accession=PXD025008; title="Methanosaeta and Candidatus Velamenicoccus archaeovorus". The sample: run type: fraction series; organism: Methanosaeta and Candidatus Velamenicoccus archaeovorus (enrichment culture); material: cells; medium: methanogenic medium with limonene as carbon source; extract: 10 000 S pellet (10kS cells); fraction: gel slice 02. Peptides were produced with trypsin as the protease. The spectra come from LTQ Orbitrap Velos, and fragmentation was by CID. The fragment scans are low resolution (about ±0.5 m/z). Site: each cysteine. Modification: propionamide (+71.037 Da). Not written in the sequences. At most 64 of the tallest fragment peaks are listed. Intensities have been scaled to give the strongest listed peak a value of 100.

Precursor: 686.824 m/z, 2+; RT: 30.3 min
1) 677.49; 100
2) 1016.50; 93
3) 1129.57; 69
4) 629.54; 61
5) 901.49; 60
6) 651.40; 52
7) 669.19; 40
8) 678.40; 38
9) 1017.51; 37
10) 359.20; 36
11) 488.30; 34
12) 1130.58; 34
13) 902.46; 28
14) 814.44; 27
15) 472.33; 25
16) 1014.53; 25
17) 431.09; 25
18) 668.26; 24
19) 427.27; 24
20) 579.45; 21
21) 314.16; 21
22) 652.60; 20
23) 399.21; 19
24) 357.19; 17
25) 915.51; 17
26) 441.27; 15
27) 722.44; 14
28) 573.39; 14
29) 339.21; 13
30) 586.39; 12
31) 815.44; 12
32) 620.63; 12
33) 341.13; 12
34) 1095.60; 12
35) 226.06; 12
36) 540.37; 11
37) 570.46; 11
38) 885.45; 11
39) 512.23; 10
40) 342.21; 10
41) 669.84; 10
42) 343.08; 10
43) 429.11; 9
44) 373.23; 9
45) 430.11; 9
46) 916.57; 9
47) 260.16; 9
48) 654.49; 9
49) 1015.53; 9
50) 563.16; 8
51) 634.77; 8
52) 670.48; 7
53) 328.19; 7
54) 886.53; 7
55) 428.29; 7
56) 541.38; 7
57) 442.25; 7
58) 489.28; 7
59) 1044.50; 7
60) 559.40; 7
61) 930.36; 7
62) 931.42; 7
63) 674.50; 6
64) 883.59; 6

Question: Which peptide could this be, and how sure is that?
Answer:
- DKLDSYYEPSR | 0.99

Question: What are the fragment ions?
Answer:
  359.20 y3+
  488.30 y4+
  651.40 y5+
  814.44 y6+
  901.49 y7+
  1016.50 y8+
  1129.57 y9+
  629.54 y10++
  357.19 b3+
  472.33 b4+
  559.40 b5+
  722.44 b6+
  885.45 b7+
  1014.53 b8+
  883.59 y7-H2O+
  339.21 b3-H2O+
  677.49 parent-H2O++
  489.28 y4+ 13C
  815.44 y6+ 13C
  886.53 b7+ 13C
  902.46 y7+ 13C
  1015.53 b8+ 13C
  1017.51 y8+ 13C
  1130.58 y9+ 13C

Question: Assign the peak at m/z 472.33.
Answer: The signal at m/z 472.33 is annotated b4+: the first 4 residues (DKLD), charge 1+.